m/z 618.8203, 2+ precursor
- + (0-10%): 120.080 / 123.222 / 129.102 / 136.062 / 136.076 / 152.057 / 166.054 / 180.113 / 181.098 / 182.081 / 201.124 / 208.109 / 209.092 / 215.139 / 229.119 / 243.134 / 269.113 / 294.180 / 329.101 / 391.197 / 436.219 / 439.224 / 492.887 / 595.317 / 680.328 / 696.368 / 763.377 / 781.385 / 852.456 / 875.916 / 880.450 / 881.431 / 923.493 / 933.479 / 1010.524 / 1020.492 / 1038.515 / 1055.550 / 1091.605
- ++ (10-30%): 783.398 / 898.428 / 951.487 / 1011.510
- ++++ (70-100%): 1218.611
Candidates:
1. QPLDSTRVASY (99%)
Mods: none
Molecular formula: C53H85N15O19
Intensity explained: 47%
Bonds covered: 8 of 10
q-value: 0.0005
Observed mass: 1235.626 Da
Interpreted peaks: {"136.076": "Imm-Y", "182.081": "y1", "201.124": "LD-CO internal", "208.109": "b2-H2O", "209.092": "b2-NH3", "229.119": "LD internal", "269.113": "y2", "391.197": "b7-NH3²⁺", "436.219": "b4-H2O", "439.224": "y4", "595.317": "y5", "696.368": "y6", "781.385": "b7-NH3", "783.398": "y7", "880.450": "b8-NH3", "898.428": "y8", "951.487": "b9-NH3", "1011.510": "y9", "1038.515": "b10-NH3", "1055.550": "b10"}

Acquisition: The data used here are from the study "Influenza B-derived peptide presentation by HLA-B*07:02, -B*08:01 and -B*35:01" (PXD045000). The analysed material came from Homo sapiens. Recorded for this sample: strain: C1R.B*35:01; material: B-lymphoblastoid cells; genotype: transfected with HLA-B*35:01; treatment: uninfected; extract: HLA class I peptides immunopurified with W6/32 antibody; fraction: pool 2. Was there a digestion step? No, the peptides were measured without protease treatment. Recorded on Q Exactive.